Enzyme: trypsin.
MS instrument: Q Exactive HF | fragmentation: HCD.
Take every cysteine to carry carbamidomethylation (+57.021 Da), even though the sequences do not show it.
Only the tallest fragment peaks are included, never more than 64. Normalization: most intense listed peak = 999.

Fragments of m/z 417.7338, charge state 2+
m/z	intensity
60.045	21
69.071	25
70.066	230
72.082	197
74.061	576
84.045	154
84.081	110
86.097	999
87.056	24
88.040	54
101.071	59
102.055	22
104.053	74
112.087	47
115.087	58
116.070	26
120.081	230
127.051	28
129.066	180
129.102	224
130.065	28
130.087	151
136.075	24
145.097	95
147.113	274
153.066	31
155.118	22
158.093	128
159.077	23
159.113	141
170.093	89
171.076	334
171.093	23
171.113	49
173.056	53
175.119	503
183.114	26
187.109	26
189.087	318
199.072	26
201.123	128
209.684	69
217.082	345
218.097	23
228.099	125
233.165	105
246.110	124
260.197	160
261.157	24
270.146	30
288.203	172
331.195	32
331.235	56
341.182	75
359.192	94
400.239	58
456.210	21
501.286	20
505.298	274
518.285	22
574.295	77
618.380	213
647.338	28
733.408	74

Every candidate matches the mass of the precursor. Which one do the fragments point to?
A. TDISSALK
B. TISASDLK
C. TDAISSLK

A, that is, TDISSALK. Matched b and y fragment ions: 7 for A, 3 for B and 5 for C.

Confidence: 0.99
Fragment matches: y1 (147.113), y2 (260.197), y3 (331.235), y5 (505.298), y6 (618.380), y7 (733.408), b2 (217.082), y1-18 (129.102), y1-17 (130.087), y4-17^2 (201.123), b2-18 (199.072), a1 (74.061), a2 (189.087), int(SA) (159.077), int(SSA-18) (228.099), int(SSA) (246.110), int(ISSA) (359.192), imm. S (60.045), imm. K-17 (84.081), imm. L/I (86.097), imm. D (88.040)